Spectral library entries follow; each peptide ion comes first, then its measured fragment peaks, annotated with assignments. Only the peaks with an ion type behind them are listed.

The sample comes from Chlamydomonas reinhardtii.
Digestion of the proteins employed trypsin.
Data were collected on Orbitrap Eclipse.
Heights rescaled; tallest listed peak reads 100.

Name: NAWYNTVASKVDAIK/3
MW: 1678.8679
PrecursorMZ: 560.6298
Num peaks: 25
158.092 37 a2
159.092 25 immonium W
186.087 23 b2
258.124 5 int. AW
278.114 4 int. YN
322.155 7 int. WY-CO
331.234 6 y3
350.150 4 int. WY
372.167 15 b3
498.936 8 y13+++
516.308 5 y10++
554.626 6 parent-H2O+++
554.957 15 parent-NH3+++
573.330 24 y11++
645.856 5 y12-H2O++
654.861 77 y12++
739.388 7 y13-NH3++
739.888 7 y13-NH3++ M+1
747.901 100 y13++
760.455 10 y7
783.418 7 y14++
831.492 22 y8
930.561 9 y9
1031.609 8 y10
1145.652 8 y11
Confidence: almost certain

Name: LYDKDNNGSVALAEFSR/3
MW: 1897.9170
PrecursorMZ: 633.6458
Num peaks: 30
157.133 6 int. AL-CO
171.113 6 int. VA
175.119 10 y1
185.128 6 int. AL
249.159 23 a2
262.151 6 y2
277.155 9 b2
361.695 6 y6++
409.220 17 y3
495.220 21 b9-H2O++
504.225 10 b9++
538.262 44 y4
544.754 16 b10-H2O++
553.760 10 b10++
580.766 14 b11-NH3++
589.278 16 b11++
609.299 100 y5
627.644 6 parent-H2O+++
722.383 70 y6
793.420 99 y7
811.892 21 y15++
892.489 27 y8
893.423 6 y16++
920.410 8 b8
979.520 7 y9
989.432 17 b9-H2O
1007.443 19 b9
1036.543 5 y10
1106.513 7 b10
1177.549 13 b11
Confidence: almost certain